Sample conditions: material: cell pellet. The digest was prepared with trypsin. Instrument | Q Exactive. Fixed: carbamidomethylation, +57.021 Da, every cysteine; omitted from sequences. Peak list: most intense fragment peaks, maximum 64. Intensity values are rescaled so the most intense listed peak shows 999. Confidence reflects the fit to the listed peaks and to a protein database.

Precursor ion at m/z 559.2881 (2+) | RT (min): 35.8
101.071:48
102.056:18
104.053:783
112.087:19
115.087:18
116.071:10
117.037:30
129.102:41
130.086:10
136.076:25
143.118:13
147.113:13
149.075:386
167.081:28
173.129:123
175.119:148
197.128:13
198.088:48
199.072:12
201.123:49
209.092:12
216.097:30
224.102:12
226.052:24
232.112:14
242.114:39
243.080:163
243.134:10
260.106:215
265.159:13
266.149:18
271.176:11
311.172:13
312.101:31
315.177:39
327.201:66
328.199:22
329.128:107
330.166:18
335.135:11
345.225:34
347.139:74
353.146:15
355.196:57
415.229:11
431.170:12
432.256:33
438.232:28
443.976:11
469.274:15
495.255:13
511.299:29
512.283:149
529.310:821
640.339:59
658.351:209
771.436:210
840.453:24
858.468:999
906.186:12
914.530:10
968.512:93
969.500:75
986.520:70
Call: MQSIEPSGIR
Estimated confidence: 0.99
Modifications: none | Chemical formula: C46H80N14O16S | Theoretical neutral mass: 1116.5597 Da | Error: +1.7 ppm | Explained intensity: 84% | Backbone bonds with an ion: 8 of 9 | Residues whose order the peaks leave open: G8-I9
Fragment annotation:
| m/z | ion |
|---|---|
| 175.119 | y1 |
| 345.225 | y3 |
| 432.256 | y4 |
| 529.310 | y5 |
| 265.159 | y5 2+ |
| 658.351 | y6 |
| 771.436 | y7 |
| 858.468 | y8 |
| 986.520 | y9 |
| 260.106 | b2 |
| 347.139 | b3 |
| 271.176 | y2-NH3 |
| 328.199 | y3-NH3 |
| 415.229 | y4-NH3 |
| 511.299 | y5-H2O |
| 512.283 | y5-NH3 |
| 640.339 | y6-H2O |
| 840.453 | y8-H2O |
| 968.512 | y9-H2O |
| 969.500 | y9-NH3 |
| 243.080 | b2-NH3 |
| 329.128 | b3-H2O |
| 232.112 | a2 |
| 173.129 | int. SI-CO |
| 198.088 | int. QS-H2O |
| 201.123 | int. SI |
| 216.097 | int. QS |
| 224.102 | int. PSG-H2O |
| 242.114 | int. PSG |
| 243.134 | int. IE |
| 330.166 | int. SIE |
| 355.196 | int. PSGI |
| 101.071 | imm(Q) |
| 102.056 | imm(E) |
| 104.053 | imm(M) |
| 112.087 | imm(R-NH3) |